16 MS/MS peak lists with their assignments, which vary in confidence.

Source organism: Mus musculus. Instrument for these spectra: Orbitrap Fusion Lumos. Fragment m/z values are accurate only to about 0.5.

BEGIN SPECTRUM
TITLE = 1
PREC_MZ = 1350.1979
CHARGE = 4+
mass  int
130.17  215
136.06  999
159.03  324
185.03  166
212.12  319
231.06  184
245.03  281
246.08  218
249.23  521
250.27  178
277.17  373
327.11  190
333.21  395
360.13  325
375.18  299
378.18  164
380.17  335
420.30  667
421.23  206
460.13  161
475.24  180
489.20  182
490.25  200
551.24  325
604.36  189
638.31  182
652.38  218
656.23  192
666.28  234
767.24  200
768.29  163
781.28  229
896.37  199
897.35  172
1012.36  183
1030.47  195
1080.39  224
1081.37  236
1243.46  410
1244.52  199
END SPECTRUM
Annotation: no ion series assigned
Top candidate: no reliable match

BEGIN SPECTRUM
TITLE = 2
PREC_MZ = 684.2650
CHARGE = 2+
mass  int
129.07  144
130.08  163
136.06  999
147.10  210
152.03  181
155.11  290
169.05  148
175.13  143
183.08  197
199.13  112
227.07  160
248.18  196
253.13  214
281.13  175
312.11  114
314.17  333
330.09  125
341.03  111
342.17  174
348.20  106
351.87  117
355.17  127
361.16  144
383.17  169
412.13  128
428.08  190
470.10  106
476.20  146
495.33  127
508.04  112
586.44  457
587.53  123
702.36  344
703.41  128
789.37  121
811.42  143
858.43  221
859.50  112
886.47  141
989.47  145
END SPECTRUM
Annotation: {"y1 +K": 147.10, "y2 +T": 248.18, "y3 +L": 361.16, "y4 +D": 476.20, "y6 +PE": 702.36, "y6++": 351.87, "y7 +S": 789.37, "b2 +S[Phospho]L": 281.13, "b3 +M": 412.13, "y1-H2O": 129.07, "y1-NH3": 130.08, "y8-H3PO4": 858.43, "y9-H3PO4": 989.47, "y9-H3PO4++": 495.33, "b2-H3PO4": 183.08, "b3-H3PO4": 314.17, "a2": 253.13, "y6 isotope": 703.41, "y8-H3PO4 isotope": 859.50}
Top candidate: S[Phospho]LMS[Phospho]SPEDLTK
Posterior probability: 0.65
Not ruled out: S[Phospho]LMSS[Phospho]PEDLTK (0.35)
Source protein: Microtubule-associated protein 1B (Map1b, P14873); Protein positions: 825-835; Taxon: Mus musculus

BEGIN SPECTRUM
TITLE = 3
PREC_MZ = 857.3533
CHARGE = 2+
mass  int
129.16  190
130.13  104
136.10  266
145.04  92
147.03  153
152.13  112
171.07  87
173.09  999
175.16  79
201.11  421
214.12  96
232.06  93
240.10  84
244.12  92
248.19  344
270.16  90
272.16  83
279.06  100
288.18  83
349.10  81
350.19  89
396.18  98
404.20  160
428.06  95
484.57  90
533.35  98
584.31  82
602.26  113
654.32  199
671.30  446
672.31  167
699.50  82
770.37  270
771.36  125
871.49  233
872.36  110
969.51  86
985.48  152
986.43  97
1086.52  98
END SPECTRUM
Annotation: no ion series assigned
Top candidate: no peptide assigned

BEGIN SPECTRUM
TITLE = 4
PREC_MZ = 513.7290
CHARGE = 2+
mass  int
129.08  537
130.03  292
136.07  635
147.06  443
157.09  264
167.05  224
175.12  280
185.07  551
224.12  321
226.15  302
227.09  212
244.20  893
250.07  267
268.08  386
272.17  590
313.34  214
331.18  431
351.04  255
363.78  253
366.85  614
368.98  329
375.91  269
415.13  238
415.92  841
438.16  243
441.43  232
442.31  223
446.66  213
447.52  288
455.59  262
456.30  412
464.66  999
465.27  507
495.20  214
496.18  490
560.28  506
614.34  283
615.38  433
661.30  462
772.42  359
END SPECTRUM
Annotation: {"y1 +K": 147.06, "y2 +P": 244.20, "y3 +S": 331.18, "y5 +TQ": 560.28, "y6 +T": 661.30, "y1-H2O": 129.08, "y2-H2O": 226.15, "b2-H3PO4": 167.05, "b3-H3PO4": 268.08, "p-H3PO4++": 464.66}
Top candidate: S[Phospho]PTTTQSPK
Posterior probability: 0.85
Not ruled out: SPT[Phospho]TTQSPK (0.10)
Share of listed intensity explained: 33%; Bonds covered: 5 of 8; Source protein: E3 ubiquitin-protein ligase TRIP12 (Trip12, G5E870); Protein positions: 1063-1071; Taxon: Mus musculus

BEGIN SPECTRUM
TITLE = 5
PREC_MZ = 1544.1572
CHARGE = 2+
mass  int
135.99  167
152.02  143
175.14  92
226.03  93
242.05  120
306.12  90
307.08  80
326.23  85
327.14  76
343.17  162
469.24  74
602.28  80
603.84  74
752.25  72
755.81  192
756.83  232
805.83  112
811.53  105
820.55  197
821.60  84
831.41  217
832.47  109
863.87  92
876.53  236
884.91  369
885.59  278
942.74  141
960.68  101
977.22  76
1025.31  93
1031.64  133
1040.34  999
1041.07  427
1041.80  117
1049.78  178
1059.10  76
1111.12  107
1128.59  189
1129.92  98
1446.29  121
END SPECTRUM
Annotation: no ion series assigned
Top candidate: unknown

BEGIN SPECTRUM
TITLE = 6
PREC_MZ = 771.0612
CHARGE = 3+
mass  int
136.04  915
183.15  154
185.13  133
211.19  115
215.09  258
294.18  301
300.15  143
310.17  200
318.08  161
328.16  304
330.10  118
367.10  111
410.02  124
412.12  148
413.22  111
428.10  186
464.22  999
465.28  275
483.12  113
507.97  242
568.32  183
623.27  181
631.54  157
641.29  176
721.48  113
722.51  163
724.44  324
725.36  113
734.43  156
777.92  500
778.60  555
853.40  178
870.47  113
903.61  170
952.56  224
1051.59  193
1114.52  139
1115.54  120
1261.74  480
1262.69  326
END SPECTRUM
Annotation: no ion series assigned
Top candidate: no peptide assigned

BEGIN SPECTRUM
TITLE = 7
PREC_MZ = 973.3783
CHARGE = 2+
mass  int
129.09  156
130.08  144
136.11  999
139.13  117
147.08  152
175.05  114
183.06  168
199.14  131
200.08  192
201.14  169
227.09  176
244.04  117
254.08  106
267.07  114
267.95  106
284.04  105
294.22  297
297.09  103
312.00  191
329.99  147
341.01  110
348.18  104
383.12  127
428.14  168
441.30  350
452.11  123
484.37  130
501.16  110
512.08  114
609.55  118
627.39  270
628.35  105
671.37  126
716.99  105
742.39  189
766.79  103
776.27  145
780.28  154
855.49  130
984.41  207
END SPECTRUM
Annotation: {"y1 +K": 147.08, "y2 +F": 294.22, "y3 +F": 441.30, "y5 +SV": 627.39, "y6 +D": 742.39, "y7 +L": 855.49, "y8 +E": 984.41, "b2 +AQ": 200.08, "b3 +P": 297.09, "y1-H2O": 129.09, "b2-NH3": 183.06, "y5 isotope": 628.35}
Top candidate: AQPS[Phospho]S[Phospho]SEDELDSVFFK
Posterior probability: 0.35
Not ruled out: AQPS[Phospho]SS[Phospho]EDELDSVFFK (0.35); AQPSS[Phospho]S[Phospho]EDELDSVFFK (0.30)
Source protein: Rho GTPase-activating protein 21 (Arhgap21, Q6DFV3); Protein positions: 1422-1437; Taxon: Mus musculus

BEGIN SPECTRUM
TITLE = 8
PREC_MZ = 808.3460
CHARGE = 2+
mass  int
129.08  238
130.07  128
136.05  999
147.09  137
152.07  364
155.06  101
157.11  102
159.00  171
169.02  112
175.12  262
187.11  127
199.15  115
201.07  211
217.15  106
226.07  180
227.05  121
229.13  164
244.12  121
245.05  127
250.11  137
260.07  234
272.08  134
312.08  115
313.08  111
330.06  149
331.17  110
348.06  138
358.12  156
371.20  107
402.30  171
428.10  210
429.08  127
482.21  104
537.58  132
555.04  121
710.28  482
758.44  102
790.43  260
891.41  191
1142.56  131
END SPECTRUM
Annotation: no ion series assigned
Top candidate: none found

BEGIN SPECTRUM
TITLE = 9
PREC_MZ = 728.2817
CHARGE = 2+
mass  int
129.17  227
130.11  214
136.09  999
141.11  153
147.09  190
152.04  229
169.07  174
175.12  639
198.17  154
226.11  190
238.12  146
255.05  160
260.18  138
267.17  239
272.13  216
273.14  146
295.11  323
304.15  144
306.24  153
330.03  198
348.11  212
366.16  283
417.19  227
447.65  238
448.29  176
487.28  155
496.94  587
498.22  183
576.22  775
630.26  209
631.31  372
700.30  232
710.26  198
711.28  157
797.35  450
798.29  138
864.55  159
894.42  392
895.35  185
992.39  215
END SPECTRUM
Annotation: {"y1 +R": 175.12, "y2 +E": 304.15, "y5 +PTE": 631.31, "y7++ +PS[Phospho]": 448.29, "y8 +P": 992.39, "y8++": 496.94, "b2 +AP": 169.07, "y6-H3PO4": 700.30, "y7-H3PO4": 797.35, "y8-H3PO4": 894.42, "b3-H3PO4": 238.12, "b4-H3PO4": 366.16, "a2": 141.11}
Top candidate: APS[Phospho]QPPS[Phospho]PTEER
Posterior probability: 0.95
Share of listed intensity explained: 37%; Bonds covered: 6 of 11; Source protein: Gem-associated protein 5 (Gemin5, Q8BX17); Protein positions: 1408-1419; Taxon: Mus musculus

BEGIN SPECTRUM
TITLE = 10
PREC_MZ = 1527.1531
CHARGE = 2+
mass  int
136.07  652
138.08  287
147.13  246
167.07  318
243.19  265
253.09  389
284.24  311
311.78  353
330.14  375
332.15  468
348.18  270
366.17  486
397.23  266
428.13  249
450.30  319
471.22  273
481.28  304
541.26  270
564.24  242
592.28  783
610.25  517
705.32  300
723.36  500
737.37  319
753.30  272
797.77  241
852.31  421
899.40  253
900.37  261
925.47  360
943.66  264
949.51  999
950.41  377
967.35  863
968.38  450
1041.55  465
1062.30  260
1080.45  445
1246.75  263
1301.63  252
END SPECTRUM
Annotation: no ion series assigned
Top candidate: none found

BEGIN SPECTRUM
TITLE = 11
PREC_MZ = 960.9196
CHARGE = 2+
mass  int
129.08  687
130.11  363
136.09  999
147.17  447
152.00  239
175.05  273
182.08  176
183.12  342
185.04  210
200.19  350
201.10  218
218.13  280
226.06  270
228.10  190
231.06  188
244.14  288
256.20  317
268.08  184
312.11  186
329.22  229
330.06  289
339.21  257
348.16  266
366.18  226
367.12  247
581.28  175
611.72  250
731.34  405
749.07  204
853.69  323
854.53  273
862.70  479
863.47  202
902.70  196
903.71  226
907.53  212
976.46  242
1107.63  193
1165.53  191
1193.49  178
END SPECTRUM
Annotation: no ion series assigned
Top candidate: no peptide assigned

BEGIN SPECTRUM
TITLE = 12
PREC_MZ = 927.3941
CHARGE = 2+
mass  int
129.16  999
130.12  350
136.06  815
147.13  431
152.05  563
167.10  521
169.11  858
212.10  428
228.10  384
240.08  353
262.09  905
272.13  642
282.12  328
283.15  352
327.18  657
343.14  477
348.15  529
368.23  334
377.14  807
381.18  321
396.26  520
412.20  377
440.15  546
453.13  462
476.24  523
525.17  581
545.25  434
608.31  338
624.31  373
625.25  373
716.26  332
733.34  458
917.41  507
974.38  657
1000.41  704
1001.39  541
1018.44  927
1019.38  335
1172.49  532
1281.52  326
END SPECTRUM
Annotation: {"y1 +K": 147.13, "y2 +D": 262.09, "y3 +D": 377.14, "y4 +V": 476.24, "y6 +QE": 733.34, "b3 +GGI": 228.10, "b4 +D": 343.14, "b7 +NPA": 625.25, "y1-H2O": 129.16, "y8-H3PO4": 917.41, "y9-H3PO4": 1018.44, "b5-NH3": 440.15, "y9-H3PO4 isotope": 1019.38}
Top candidate: GGIDNPAITS[Phospho]DQEVDDK
Posterior probability: 0.75
Not ruled out: GGIDNPAIT[Phospho]SDQEVDDK (0.25)
Source protein: Rho GTPase-activating protein 5 (Arhgap5, P97393); Protein positions: 1210-1226; Taxon: Mus musculus

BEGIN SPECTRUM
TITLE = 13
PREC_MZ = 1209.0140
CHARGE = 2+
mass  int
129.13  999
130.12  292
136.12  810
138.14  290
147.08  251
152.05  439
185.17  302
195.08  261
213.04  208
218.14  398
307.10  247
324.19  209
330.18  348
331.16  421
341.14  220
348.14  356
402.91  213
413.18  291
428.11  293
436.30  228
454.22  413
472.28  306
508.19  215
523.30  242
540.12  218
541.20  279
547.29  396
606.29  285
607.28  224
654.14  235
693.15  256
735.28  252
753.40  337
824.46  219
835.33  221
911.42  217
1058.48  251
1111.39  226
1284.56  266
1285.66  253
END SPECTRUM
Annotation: {"y1 +K": 147.08, "y2 +A": 218.14, "y5 +SEI": 547.29, "y7 +NY": 824.46, "y8 +S": 911.42, "y9 +F": 1058.48, "y11 +PE": 1284.56, "y13++ +PS": 735.28, "b4": 472.28, "y1-H2O": 129.13, "b2-H2O": 213.04, "b3-H2O": 341.14, "b4-H2O": 454.22, "b5-H3PO4": 541.20, "a3 or y3": 331.16, "imm. Y": 136.12, "y11 isotope": 1285.66}
Top candidate: ETKLS[Phospho]T[Phospho]EPSPEFSNYSEIAK
Posterior probability: 0.35
Not ruled out: ETKLST[Phospho]EPS[Phospho]PEFSNYSEIAK (0.35); ETKLS[Phospho]TEPS[Phospho]PEFSNYSEIAK (0.20)
Source protein: Reticulon-4 (Rtn4, Q99P72); Protein positions: 682-701; Taxon: Mus musculus

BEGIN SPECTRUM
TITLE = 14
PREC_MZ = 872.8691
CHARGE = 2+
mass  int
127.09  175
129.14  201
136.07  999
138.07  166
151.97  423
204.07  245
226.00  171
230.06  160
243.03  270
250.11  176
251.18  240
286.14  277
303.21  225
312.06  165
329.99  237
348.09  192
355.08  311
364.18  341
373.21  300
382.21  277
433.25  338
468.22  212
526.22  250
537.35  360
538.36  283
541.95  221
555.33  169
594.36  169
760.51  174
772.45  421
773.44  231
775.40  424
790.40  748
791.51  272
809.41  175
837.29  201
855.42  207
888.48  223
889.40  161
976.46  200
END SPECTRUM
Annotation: {"y2 +RK": 303.21, "y4 +PH": 537.35, "y7 +PSS[Phospho]": 888.48, "y1-H2O": 129.14, "y7-H3PO4": 790.40, "y9-H3PO4": 976.46, "b4-H3PO4": 373.21, "b3-H2O or y2-NH3": 286.14}
Top candidate: SSES[Phospho]LSSVPSS[Phospho]PHRK
Posterior probability: 0.35
Not ruled out: SS[Phospho]ESLSSVPSS[Phospho]PHRK (0.15); S[Phospho]SESLSSVPSS[Phospho]PHRK (0.15); SSESLS[Phospho]SVPSS[Phospho]PHRK (0.15)
Source protein: Protein DOP1B (Dop1b, Q3UHQ6); Protein positions: 709-723; Taxon: Mus musculus

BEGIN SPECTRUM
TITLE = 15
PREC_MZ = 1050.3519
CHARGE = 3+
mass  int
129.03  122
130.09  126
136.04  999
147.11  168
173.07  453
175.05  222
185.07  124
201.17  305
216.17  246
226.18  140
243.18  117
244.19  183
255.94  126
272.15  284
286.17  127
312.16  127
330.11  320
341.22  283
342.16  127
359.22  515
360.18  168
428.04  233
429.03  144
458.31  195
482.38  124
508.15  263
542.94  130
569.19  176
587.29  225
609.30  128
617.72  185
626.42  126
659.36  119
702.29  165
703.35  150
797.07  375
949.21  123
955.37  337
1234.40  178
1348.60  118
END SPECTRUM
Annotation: no ion series assigned
Top candidate: no peptide assigned

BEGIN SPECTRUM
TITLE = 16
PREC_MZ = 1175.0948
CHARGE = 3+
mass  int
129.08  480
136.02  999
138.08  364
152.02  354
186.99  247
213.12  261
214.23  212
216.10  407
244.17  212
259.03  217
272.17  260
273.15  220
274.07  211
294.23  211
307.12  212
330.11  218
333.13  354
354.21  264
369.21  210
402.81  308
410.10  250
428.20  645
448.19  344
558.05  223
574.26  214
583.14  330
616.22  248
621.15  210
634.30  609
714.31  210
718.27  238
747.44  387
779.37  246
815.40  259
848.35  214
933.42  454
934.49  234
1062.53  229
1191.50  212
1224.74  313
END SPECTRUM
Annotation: no ion series assigned
Top candidate: unknown